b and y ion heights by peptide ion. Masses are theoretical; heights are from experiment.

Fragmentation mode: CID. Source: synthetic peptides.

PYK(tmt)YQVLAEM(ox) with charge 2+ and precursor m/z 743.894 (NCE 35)
(295.096 0.05) [y2]
(366.133 0.07) [y3]
(455.255 0.03) [b5^2]
(479.217 0.11) [y4]
(504.789 0.05) [b6^2]
(561.331 0.21) [b7^2]
(578.285 0.08) [y5]
(596.850 0.21) [b8^2]
(613.836 0.10) [y8^2]
(618.381 0.20) [b3]
(661.371 1.00) [b9^2]
(695.368 0.13) [y9^2]
(706.344 0.07) [y6]
(781.445 0.08) [b4]
(869.407 0.04) [y7]
(909.503 0.08) [b5]
(1008.572 0.21) [b6]
(1121.656 0.18) [b7]
(1192.693 0.15) [b8]
(1226.665 0.03) [y8]
(1321.735 0.02) [b9]

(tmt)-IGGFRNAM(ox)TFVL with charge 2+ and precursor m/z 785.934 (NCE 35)
(231.170 0.01) [y2]
(343.254 0.07) [b1]
(400.276 0.02) [b2]
(437.758 0.02) [b6^2]
(457.297 0.02) [b3]
(473.277 0.02) [b7^2]
(546.795 0.04) [b8^2]
(557.789 0.02) [y9^2]
(597.319 0.08) [b9^2]
(604.366 0.02) [b4]
(626.322 0.02) [y5]
(670.853 0.48) [b10^2]
(697.359 0.15) [y6]
(720.387 1.00) [b11^2]
(760.467 0.03) [b5]
(874.510 0.02) [b6]
(945.547 0.02) [b7]
(1092.582 0.02) [b8]
(1171.593 0.02) [y10]
(1193.630 0.01) [b9]
(1228.614 0.09) [y11]
(1340.698 0.03) [b10]

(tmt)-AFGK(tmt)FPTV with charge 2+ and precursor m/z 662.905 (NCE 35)
(219.134 0.01) [y2]
(301.207 0.19) [b1]
(316.187 0.05) [y3]
(431.781 0.35) [b4^2]
(448.276 0.13) [b2]
(463.255 0.05) [y4]
(505.297 1.00) [b3]
(512.805 0.02) [y7^2]
(553.842 0.07) [b6^2]
(604.366 0.56) [b7^2]
(820.513 0.06) [y5]
(862.555 0.12) [b4]
(877.534 0.26) [y6]
(1009.624 0.17) [b5]
(1024.603 0.40) [y7]

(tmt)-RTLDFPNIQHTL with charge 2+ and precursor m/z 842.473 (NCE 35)
(370.208 0.05) [y3]
(386.271 0.02) [b1]
(480.279 0.07) [b6^2]
(485.261 0.01) [y8^2]
(487.319 0.01) [b2]
(498.267 0.03) [y4]
(537.301 0.03) [b7^2]
(593.843 0.04) [b8^2]
(599.317 0.01) [y10^2]
(600.403 0.05) [b3]
(611.351 0.06) [y5]
(649.841 0.03) [y11^2]
(657.872 0.20) [b9^2]
(715.430 1.00) [b4]
(725.394 0.09) [y6]
(726.401 0.46) [b10^2]
(776.925 0.36) [b11^2]
(822.447 0.15) [y7]
(862.498 0.13) [b5]
(959.551 0.01) [b6]
(969.515 0.53) [y8]
(1073.594 0.07) [b7]
(1084.542 0.02) [y9]
(1186.678 0.17) [b8]
(1197.626 0.01) [y10]
(1298.674 0.03) [y11]
(1314.737 0.34) [b9]
(1451.796 0.01) [b10]

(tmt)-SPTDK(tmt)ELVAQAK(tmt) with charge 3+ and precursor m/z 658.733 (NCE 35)
(317.202 0.19) [b1]
(376.276 0.27) [y1]
(447.313 0.31) [y2]
(494.297 0.08) [b5^2]
(558.819 0.77) [b6^2]
(575.371 0.27) [y3]
(630.330 0.77) [b4]
(646.409 0.62) [y4]
(664.895 0.19) [b8^2]
(672.934 1.00) [y8^2]
(700.414 0.31) [b9^2]
(745.477 0.27) [y5]
(764.443 0.27) [b10^2]
(799.961 0.15) [b11^2]
(829.498 0.46) [y11^2]
(858.561 0.19) [y6]

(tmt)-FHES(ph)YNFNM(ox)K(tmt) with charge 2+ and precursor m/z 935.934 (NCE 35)
(376.276 0.27) [y1]
(377.239 0.39) [b1]
(487.205 0.06) [b5^2]
(514.298 0.49) [b2]
(523.311 0.16) [y2]
(544.226 0.02) [b6^2]
(637.354 0.18) [y3]
(643.340 0.85) [b3]
(674.782 0.02) [b8^2]
(747.818 0.14) [y9^2]
(748.299 0.30) [b9^2]
(784.422 0.26) [y4]
(810.339 0.07) [b4]
(898.465 0.38) [y5]
(973.402 0.02) [b5]
(1061.529 1.00) [y6]
(1087.445 0.20) [b6]
(1228.527 0.43) [y7]
(1234.513 0.16) [b7]
(1348.556 0.13) [b8]
(1357.570 0.06) [y8]
(1494.629 0.16) [y9]
(1495.591 0.16) [b9]

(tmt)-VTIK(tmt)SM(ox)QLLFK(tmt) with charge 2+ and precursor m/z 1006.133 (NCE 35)
(376.276 0.80) [y1]
(523.344 0.60) [y2]
(636.428 0.40) [y3]
(688.423 0.20) [b8^2]
(791.494 0.40) [y9^2]
(818.499 0.40) [b10^2]
(842.018 0.40) [y10^2]
(877.571 0.40) [y5]
(900.628 0.80) [b4]
(987.660 1.00) [b5]
(1111.638 0.20) [y7]
(1488.922 0.40) [b9]
(1635.991 0.20) [b10]

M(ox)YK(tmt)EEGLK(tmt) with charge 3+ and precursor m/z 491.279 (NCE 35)
(245.184 0.02) [y2^2]
(273.694 0.01) [y3^2]
(311.106 0.09) [b2]
(334.686 0.34) [b3^2]
(338.216 0.02) [y4^2]
(376.276 0.88) [y1]
(399.207 0.36) [b4^2]
(402.737 0.03) [y5^2]
(463.728 0.62) [b5^2]
(546.381 1.00) [y3]
(548.781 0.21) [b7^2]
(581.366 0.25) [y6^2]
(662.897 0.06) [y7^2]
(668.364 0.09) [b3]
(675.424 0.22) [y4]
(797.406 0.02) [b4]
(804.466 0.10) [y5]

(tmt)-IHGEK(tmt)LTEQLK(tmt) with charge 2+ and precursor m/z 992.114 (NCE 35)
(343.254 0.06) [b1]
(376.276 0.19) [y1]
(480.313 0.13) [b2]
(489.360 0.12) [y2]
(537.335 0.03) [b3]
(568.863 0.02) [b6^2]
(617.418 0.23) [y3]
(619.387 0.02) [b7^2]
(659.429 0.06) [y7^2]
(666.377 0.16) [b4]
(683.908 0.08) [b8^2]
(723.950 0.03) [y8^2]
(746.461 0.13) [y4]
(747.938 0.18) [b9^2]
(752.461 0.21) [y9^2]
(804.480 0.16) [b10^2]
(820.990 1.00) [y10^2]
(847.509 0.20) [y5]
(960.593 0.24) [y6]
(1023.635 0.15) [b5]
(1136.719 0.14) [b6]
(1237.767 0.07) [b7]
(1317.851 0.22) [y7]
(1366.809 0.33) [b8]
(1494.868 0.15) [b9]
(1503.915 0.25) [y9]
(1607.952 0.20) [b10]
(1640.974 0.26) [y10]

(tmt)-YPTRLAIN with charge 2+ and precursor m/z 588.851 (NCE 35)
(246.145 0.02) [y2]
(344.211 0.03) [y6^2]
(374.221 0.16) [b4^2]
(392.737 0.02) [y7^2]
(393.234 0.55) [b1]
(430.266 0.03) [y4]
(466.282 0.48) [b6^2]
(490.286 0.03) [b2]
(522.824 1.00) [b7^2]
(687.415 0.02) [y6]
(784.468 0.72) [y7]
(931.556 0.12) [b6]
(1044.640 0.03) [b7]

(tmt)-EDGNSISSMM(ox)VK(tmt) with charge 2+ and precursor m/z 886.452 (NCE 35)
(376.276 0.50) [y1]
(474.240 0.75) [b2]
(475.344 0.25) [y2]
(732.336 0.25) [b5]
(840.452 0.25) [y5]
(845.420 1.00) [b6]
(927.484 0.38) [y6]
(1127.600 0.12) [y8]
(1297.560 0.12) [b10]
(1298.665 0.62) [y10]
(1396.629 0.25) [b11]
(1413.692 0.12) [y11]

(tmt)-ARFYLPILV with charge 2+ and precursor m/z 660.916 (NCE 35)
(231.170 0.03) [y2]
(384.224 0.02) [b4^2]
(441.307 0.11) [y4]
(489.292 0.38) [b6^2]
(545.834 0.73) [b7^2]
(602.376 1.00) [b8^2]
(604.377 0.02) [b3]
(767.440 0.02) [b4]
(864.523 0.02) [y7]
(880.524 0.18) [b5]
(1090.661 0.19) [b7]
(1203.745 0.01) [b8]